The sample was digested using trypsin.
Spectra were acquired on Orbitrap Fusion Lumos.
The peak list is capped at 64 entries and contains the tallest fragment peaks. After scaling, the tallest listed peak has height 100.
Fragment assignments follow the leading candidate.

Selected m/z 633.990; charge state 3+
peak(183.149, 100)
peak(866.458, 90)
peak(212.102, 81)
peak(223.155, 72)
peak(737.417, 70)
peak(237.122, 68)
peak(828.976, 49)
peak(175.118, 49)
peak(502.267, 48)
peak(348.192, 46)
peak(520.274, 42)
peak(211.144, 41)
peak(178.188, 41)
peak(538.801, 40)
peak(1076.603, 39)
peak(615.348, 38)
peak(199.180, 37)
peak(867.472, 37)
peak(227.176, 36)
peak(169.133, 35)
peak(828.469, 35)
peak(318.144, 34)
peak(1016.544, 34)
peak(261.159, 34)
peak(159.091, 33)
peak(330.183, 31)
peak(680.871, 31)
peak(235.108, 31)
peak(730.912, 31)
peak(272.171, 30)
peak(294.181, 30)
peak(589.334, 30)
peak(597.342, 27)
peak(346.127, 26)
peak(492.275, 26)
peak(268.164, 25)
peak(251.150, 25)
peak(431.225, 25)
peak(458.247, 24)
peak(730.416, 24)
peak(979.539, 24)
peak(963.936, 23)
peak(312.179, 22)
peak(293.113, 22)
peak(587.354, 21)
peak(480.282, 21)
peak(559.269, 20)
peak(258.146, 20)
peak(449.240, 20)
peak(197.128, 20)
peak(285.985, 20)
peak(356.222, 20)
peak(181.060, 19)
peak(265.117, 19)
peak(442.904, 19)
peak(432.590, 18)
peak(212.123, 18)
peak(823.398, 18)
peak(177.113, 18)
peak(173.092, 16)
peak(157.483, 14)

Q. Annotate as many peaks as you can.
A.
| m/z | ion |
|---|---|
| 294.181 | y2 |
| 197.128 | y3 2+ |
| 480.282 | y4 |
| 737.417 | y7 |
| 866.458 | y8 |
| 979.539 | y9 |
| 1076.603 | y10 |
| 538.801 | y10 2+ |
| 265.117 | b2 |
| 237.122 | a2 |
| 258.146 | int SAV |

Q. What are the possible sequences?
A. TYTDELTPIESAVSVFK 0.99

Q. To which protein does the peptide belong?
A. NADH dehydrogenase [ubiquinone] iron-sulfur protein 3, mitochondrial (NDUFS3, O75489), residues 145 to 161.

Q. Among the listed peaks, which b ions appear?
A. b2.

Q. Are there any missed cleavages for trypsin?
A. Missed cleavages: none.

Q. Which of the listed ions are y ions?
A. y2, y3, y4, y7, y8, y9 and y10.